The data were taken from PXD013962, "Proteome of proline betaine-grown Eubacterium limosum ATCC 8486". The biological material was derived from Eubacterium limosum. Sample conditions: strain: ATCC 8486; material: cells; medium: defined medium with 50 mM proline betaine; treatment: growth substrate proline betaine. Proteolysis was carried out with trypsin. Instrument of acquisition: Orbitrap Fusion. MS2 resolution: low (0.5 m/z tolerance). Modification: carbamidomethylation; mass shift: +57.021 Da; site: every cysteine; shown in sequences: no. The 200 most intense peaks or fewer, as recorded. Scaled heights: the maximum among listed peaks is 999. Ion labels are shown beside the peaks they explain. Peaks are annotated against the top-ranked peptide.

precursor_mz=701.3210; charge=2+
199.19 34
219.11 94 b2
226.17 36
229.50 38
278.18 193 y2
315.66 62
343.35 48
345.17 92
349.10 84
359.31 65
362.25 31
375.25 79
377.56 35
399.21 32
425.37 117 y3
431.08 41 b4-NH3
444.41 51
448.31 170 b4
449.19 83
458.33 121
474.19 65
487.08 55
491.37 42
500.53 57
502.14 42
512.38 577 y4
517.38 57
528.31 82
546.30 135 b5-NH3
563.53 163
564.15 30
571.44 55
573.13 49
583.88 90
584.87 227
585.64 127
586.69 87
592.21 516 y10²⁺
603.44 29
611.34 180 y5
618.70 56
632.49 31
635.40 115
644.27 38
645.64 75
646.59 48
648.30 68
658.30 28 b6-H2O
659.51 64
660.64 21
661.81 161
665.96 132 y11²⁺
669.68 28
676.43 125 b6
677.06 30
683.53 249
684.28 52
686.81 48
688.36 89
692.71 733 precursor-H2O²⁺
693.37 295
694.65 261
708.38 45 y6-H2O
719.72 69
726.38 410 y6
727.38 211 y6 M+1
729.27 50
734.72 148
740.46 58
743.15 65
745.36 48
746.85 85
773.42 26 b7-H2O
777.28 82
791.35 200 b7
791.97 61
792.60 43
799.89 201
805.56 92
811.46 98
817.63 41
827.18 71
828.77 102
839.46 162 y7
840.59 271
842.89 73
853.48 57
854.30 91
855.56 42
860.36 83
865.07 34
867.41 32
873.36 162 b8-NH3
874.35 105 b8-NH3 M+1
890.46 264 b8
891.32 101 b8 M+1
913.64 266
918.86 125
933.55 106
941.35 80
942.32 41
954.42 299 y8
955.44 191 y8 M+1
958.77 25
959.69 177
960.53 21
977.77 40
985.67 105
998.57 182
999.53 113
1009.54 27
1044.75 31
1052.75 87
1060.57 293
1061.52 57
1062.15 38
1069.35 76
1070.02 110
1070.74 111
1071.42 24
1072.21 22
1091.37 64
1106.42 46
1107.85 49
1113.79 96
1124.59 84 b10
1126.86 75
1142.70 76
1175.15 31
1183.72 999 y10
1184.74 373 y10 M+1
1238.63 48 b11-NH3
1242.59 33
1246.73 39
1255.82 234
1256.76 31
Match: AFNDDIDVSFMK
P(correct): 0.99
Next best: none close
PTMs: none | Elemental formula: C62H92N14O21S | Monoisotopic mass: 1400.6282 Da | Error: -0.5 ppm | Share of listed intensity explained: 43% | Species: Eubacterium limosum